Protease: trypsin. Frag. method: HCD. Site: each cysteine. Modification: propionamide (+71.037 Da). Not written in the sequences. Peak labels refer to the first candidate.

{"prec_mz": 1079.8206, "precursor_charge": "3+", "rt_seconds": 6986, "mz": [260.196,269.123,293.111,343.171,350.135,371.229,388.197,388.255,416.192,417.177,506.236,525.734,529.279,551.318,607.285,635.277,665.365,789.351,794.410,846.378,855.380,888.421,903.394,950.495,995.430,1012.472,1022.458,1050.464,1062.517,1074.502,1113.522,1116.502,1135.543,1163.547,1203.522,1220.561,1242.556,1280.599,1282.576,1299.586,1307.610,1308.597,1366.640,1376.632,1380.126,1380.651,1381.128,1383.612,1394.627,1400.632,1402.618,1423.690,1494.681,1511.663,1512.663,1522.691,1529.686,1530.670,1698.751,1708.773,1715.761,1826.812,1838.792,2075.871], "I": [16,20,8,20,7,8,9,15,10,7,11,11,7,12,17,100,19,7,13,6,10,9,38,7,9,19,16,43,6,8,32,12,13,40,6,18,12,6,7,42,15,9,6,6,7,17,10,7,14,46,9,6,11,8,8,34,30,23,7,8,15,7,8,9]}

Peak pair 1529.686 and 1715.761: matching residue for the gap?
The gap is 186.075, which matches tryptophan (W), residue mass 186.079.

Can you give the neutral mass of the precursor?
Subtract 1.00728 from the m/z and multiply the result by 3: 3236.440 Da.

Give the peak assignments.
y2 +LK at 260.20; y3 +Q at 388.26; y4 +Y at 551.32; y5 +N at 665.37; y6 +E at 794.41; y7 +W[+31.9898] at 1012.47; y8 +T at 1113.52; y9 +E at 1242.56; y10 +G at 1299.59; y11 +T at 1400.63; y12 +E at 1529.69; y13 +W at 1715.76; b3 +RAD at 343.17; b4 +Y at 506.24; b5 +E at 635.28; b7 +PG at 789.35; b8 +N at 903.39; b9 +F at 1050.46; b9²⁺ at 525.73; b10 +L at 1163.55; b11 +G at 1220.56; b12 +S at 1307.61; b13 +S at 1394.63; b14 +Q at 1522.69; b15 +W at 1708.77; y3-NH3 at 371.23; y11-NH3 at 1383.61; y12-H2O at 1511.66; y12-NH3 at 1512.66; b13-H2O at 1376.63; b15-NH3²⁺ at 846.38; a5 at 607.29; a13 at 1366.64; int. PGN at 269.12; int. YE at 293.11; int. ADY at 350.14; int. PGNF at 416.19; int. WET at 417.18; int. PGNFL at 529.28

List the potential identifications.
1. RADYEPGNFLGSSQWETGETW[+31.9898]ENYQLK	90%

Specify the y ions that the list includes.
y2, y3, y4, y5, y6, y7, y8, y9, y10, y11, y12 and y13.

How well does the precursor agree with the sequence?
The computed m/z is 1079.8180; the error is therefore +2.4 ppm.